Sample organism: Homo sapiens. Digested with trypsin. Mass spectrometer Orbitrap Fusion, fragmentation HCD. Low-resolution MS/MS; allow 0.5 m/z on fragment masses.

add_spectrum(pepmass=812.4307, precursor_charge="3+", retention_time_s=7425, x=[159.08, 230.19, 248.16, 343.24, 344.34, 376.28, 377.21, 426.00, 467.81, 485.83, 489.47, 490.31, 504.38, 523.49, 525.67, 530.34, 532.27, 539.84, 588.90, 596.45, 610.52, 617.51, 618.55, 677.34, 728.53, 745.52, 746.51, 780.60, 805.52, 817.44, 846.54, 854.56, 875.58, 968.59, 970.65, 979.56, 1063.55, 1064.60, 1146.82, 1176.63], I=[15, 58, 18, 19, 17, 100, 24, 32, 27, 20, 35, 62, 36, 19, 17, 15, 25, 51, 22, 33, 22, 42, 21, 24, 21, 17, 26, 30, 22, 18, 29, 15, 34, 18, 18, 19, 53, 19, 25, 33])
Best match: (tmt)-NADM(ox)QEELIASLEEQLK(tmt)
Confidence in the match: 99%
Mods: a TMT 6/10/11-plex tag on the N-terminus, oxidation on M4 and a TMT 6/10/11-plex tag on K17; Calculated monoisotopic mass: 2434.2667 Da; Error: +1.5 ppm; Explained intensity: 51%; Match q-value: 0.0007; Protein's organism: Homo sapiens; Observed mass: 2434.270 Da; Stretches of unproven order: N1-D3, A10-L12
Annotated peaks:
y1	376.28
y2	489.47
y3	617.51
y4	746.51
y5	875.58
y8	1146.82
b3	530.34
b4	677.34
b5	805.52
b6^2	467.81
b7	1063.55
b7^2	532.27
b8	1176.63
b8^2	588.90
y4-H2O	728.53
y6-H2O	970.65
y1 13C	377.21
y3 13C	618.55
b7 13C	1064.60